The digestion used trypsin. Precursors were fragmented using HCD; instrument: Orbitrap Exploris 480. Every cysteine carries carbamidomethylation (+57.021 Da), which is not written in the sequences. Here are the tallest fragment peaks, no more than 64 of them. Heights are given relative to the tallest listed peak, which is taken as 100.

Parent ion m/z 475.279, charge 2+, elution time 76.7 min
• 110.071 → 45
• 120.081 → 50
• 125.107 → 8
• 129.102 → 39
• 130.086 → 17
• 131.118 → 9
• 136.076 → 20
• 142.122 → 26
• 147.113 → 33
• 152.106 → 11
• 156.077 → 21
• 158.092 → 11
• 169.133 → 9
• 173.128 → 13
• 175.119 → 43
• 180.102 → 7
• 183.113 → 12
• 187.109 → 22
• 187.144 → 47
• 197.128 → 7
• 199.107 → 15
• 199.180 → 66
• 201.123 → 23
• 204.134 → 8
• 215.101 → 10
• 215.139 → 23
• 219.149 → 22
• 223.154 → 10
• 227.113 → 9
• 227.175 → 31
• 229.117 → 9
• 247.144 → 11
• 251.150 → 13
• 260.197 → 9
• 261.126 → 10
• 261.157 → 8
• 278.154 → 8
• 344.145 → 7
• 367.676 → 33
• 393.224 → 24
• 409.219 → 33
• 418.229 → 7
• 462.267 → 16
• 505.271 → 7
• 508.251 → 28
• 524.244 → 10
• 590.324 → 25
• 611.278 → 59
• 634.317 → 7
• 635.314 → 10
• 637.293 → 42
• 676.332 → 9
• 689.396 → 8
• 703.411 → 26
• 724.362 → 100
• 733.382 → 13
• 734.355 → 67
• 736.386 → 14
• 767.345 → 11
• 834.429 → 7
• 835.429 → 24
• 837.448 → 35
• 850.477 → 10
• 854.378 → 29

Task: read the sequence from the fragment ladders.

Precursor (2+) at m/z 475.279: neutral mass 948.543 Da.

y series, read from the C-terminus, starting from water plus a proton (19.018):
y1 175.119: +156.101 = R
y? 462.267: +287.148 = maybe M + R; order not shown
y? 590.324: +128.057 = Q
y? 703.411: +113.087 = L/I
y? 850.477: +147.066 = F
Intact peptide (MH+) less the final y ion: 99.07 = V

From these steps alone: VFLQ<gap 287.148>R. L = Leu or Ile.

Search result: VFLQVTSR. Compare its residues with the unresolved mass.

VTS weighs 287.148, for the gap of 287.148.
Whole peptide: calculated 948.539 Da, measured 948.543.

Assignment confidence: fairly confident, 90%
Fragment matches:
120.081 Imm-F
158.092 y1-NH3
175.119 y1
219.149 a2
247.144 b2
462.267 y4
590.324 y5
703.411 y6
850.477 y7